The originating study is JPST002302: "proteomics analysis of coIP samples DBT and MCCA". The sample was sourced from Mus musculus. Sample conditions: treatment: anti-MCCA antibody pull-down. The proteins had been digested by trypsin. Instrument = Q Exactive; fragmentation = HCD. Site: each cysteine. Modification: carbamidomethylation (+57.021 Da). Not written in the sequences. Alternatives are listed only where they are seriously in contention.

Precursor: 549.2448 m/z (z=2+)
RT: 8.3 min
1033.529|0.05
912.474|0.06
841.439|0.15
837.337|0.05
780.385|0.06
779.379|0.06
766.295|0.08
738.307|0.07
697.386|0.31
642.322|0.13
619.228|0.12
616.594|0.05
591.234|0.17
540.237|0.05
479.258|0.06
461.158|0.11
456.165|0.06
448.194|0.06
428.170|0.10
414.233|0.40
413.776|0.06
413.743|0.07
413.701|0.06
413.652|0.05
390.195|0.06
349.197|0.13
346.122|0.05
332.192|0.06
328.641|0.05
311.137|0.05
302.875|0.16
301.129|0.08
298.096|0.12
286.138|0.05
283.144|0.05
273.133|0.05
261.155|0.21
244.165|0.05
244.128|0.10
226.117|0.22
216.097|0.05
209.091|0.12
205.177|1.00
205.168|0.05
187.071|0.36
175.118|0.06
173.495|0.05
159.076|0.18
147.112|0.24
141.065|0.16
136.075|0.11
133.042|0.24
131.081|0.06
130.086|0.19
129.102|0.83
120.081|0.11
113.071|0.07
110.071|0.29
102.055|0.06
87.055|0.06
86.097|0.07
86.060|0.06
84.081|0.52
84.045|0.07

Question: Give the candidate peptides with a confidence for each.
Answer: GTCHYFANK
Probability correct: 99%

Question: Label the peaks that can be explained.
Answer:
84.081 immonium K-NH3
87.055 immonium N
110.071 immonium H
120.081 immonium F
129.102 y1-H2O
130.086 y1-NH3
131.081 a2
133.042 immonium C(cam)
136.075 immonium Y
141.065 b2-H2O
147.112 y1
159.076 b2
244.128 y2-NH3
261.155 y2
332.192 y3
390.195 y6 2+
428.170 a4
448.194 internal HYF
456.165 b4
461.158 internal CHY
479.258 y4
540.237 prec-H2O 2+
591.234 a5
619.228 b5
642.322 y5
766.295 b6
779.379 y6
837.337 b7